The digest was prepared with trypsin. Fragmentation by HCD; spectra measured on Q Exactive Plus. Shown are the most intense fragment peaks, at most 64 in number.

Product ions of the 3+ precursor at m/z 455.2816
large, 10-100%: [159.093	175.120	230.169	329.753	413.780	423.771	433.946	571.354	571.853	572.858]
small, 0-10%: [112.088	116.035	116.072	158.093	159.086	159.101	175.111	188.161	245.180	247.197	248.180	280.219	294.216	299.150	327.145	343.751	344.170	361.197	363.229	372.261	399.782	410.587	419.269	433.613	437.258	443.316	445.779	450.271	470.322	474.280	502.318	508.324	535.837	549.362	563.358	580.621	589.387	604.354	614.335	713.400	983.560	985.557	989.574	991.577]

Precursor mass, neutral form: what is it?
Applying (m/z − 1.00728) × 3 yields 1362.823 Da.

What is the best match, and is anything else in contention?
(tmt)-K(tmt)VGM(ox)LWR, confident, 99%

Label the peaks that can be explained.
y1-17 = 158.093 | imm W = 159.093 | y1 = 175.120 | cleaved tag = 230.169 | b1^2+ = 294.216 | b2^2+ = 343.751 | y2-17 = 344.170 | y2 = 361.197 | b3^2+ = 372.261 | precursor-64^3+ = 433.946 | b4^2+ = 445.779 | y3 = 474.280 | b5^2+ = 502.318 | y5-64 = 614.335